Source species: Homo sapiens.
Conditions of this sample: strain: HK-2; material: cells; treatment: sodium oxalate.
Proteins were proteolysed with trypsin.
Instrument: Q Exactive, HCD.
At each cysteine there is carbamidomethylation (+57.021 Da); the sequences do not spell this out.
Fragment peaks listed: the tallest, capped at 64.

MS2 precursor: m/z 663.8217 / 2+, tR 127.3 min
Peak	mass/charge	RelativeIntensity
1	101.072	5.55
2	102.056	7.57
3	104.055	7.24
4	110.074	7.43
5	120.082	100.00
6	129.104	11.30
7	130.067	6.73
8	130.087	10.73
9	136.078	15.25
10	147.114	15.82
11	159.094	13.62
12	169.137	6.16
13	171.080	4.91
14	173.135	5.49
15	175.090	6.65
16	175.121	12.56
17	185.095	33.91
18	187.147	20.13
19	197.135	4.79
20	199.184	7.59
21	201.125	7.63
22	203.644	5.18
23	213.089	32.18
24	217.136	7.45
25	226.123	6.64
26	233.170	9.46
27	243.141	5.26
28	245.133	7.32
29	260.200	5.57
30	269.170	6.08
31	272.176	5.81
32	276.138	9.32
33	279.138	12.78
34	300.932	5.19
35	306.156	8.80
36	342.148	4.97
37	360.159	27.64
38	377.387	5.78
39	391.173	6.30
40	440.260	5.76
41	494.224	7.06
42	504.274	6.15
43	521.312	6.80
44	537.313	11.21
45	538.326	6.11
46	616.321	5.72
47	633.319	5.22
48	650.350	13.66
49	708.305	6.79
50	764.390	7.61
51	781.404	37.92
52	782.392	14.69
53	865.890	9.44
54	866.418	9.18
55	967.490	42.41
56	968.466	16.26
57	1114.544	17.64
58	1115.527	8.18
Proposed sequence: DPFWMENFIK - 0.99
Modified residues: none; Theoretical neutral mass: 1325.6114 Da; Precursor error: +13.1 ppm; Explained intensity: 58%; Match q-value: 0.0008; Source protein: Dyslexia-associated protein KIAA0319-like protein (KIAA0319L, Q8IZA0); Stretches of unproven order: D1-P2, N7-F8
Peak annotations:
- imm F, 120.082
- y7, 967.490
- y6, 781.404
- a2, 185.095
- b2, 213.089
- b3, 360.159
- y8, 1114.544
- y1, 147.114
- y5, 650.350
- imm W, 159.094
- y1-18, 129.104
- y1-17, 130.087
- imm E, 102.056
- int. PF-28, 217.136
- int. PF, 245.133
- imm M, 104.055
- y4, 521.312
- y4-17, 504.274
- y2, 260.200
- y5-17, 633.319
- b3-18, 342.148